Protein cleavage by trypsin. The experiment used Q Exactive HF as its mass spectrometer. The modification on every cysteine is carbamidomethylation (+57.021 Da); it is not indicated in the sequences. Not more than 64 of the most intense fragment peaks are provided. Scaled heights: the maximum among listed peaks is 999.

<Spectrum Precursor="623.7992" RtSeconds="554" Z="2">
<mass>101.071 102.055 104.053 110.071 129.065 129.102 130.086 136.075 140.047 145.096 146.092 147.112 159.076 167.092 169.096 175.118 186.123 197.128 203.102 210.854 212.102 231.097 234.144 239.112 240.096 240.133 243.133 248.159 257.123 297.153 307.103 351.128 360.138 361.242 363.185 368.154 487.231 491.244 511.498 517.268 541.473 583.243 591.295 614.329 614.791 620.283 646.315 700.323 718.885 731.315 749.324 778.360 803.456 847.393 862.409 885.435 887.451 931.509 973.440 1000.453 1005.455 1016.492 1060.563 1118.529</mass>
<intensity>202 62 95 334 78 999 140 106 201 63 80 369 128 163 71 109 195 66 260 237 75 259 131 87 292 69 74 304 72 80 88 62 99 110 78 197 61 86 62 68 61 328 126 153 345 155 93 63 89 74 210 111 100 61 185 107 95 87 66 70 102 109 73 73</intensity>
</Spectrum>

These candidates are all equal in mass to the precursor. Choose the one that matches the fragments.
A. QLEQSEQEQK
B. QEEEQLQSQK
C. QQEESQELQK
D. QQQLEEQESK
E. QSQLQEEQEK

Option: D; peptide: QQQLEEQESK.

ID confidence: secure
Interpreted peaks:
y1-H2O	129.102
y1	147.112
precursor-H2O^2+	614.791
b2-NH3	240.096
y6	749.324
a1	101.071
b3-NH3	368.154
y7	862.409
y5	620.283
y1-NH3	130.086
y2	234.144
b2-H2O	239.112
y4	491.244
y3	363.185
y6-H2O	731.315
y9	1118.529
b2	257.123
y8-NH3	973.440
imm(E)	102.055
y8-NH3^2+	487.231